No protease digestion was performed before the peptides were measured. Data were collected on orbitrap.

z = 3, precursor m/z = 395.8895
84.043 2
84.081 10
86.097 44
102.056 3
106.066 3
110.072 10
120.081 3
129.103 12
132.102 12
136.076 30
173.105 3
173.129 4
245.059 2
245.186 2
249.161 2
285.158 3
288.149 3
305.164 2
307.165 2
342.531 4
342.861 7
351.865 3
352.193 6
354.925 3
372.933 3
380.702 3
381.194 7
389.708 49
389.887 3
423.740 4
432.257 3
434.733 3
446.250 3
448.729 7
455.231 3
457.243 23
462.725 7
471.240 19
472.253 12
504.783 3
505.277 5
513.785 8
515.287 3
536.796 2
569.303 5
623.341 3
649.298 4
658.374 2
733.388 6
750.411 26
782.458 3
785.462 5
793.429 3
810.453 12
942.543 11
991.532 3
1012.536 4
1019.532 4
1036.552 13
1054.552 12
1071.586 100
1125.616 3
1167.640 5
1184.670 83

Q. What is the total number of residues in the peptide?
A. Its length is 9 residues.

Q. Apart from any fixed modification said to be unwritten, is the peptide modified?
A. Modifications to report: none.

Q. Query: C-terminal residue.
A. Leucine or isoleucine, symbol L/I.

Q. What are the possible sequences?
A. RQNKNHYLL
Probability: 95%
Alternative assignments: none

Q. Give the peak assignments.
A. 84.043: Imm-Q-NH3; 84.081: Imm-K-NH3; 86.097: Imm-L/I; 110.072: Imm-H; 132.102: y1; 136.076: Imm-Y; 245.186: y2; 380.702: b6-H2O^2+; 389.708: b6^2+; 389.887: precursor-H2O^3+; 462.725: b7-NH3^2+; 471.240: b7^2+; 623.341: b5-H2O; 1036.552: b8-H2O; 1054.552: b8

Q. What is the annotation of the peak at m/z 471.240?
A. The peak at m/z 471.240 comes from b7^2+, that is, the first 7 residues (RQNKNHY), charge 2+.